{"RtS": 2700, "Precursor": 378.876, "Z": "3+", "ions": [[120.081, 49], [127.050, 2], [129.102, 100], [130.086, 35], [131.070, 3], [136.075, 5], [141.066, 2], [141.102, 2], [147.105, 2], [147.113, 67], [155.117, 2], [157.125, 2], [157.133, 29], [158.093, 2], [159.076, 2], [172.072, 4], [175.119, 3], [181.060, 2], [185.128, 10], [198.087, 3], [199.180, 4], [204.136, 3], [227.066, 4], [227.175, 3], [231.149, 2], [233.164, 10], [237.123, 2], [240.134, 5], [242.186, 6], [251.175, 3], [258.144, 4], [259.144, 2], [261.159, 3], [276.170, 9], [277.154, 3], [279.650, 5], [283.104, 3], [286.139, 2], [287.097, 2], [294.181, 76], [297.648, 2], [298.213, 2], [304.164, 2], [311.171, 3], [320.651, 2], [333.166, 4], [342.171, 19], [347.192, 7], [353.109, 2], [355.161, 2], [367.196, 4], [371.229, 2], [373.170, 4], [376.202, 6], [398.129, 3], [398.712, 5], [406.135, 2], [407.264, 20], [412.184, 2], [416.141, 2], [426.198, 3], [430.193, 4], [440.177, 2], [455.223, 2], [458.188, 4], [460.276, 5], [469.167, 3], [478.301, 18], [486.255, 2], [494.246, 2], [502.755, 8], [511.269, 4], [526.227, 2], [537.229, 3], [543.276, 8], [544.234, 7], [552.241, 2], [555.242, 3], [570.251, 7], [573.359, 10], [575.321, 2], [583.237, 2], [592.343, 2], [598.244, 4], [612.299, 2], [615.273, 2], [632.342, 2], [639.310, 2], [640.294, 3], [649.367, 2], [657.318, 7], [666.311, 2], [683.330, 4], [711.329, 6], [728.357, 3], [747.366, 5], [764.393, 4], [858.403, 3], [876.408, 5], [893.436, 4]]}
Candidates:
#1 LKEDGNALFK (99%)
Modifications: none | Share of listed intensity explained: 73% | Bond coverage: 9 of 9 | Protein: peptidylprolyl isomerase (AXG93_2490s1560, A0A176W7I9) | Location: 409-418 | Residues the ladder does not order: none
Ion assignments:
* 147.113 = y1
* 294.181 = y2
* 407.264 = y3
* 204.136 = y3++
* 478.301 = y4
* 592.343 = y5
* 649.367 = y6
* 764.393 = y7
* 893.436 = y8
* 511.269 = y9++
* 242.186 = b2
* 371.229 = b3
* 486.255 = b4
* 543.276 = b5
* 657.318 = b6
* 728.357 = b7
* 129.102 = y1-H2O
* 130.086 = y1-NH3
* 276.170 = y2-H2O
* 277.154 = y2-NH3
* 575.321 = y5-NH3
* 632.342 = y6-NH3
* 747.366 = y7-NH3
* 876.408 = y8-NH3
* 502.755 = y9-NH3++
* 639.310 = b6-H2O
* 640.294 = b6-NH3
* 320.651 = b6-NH3++
* 711.329 = b7-NH3
* 157.133 = int. AL-CO
* 172.072 = int. GN
* 185.128 = int. AL
* 233.164 = int. LF-CO
* 240.134 = int. KE-H2O
* 258.144 = int. KE
* 261.159 = int. LF
* 287.097 = int. DGN
* 355.161 = int. KED-H2O
* 373.170 = int. KED
* 416.141 = int. EDGN
* 430.193 = int. KEDG
* 120.081 = immonium F

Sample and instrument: Taxonomy: Marchantia polymorpha. Enzyme: trypsin. Acquisition: HCD on Orbitrap Exploris 480.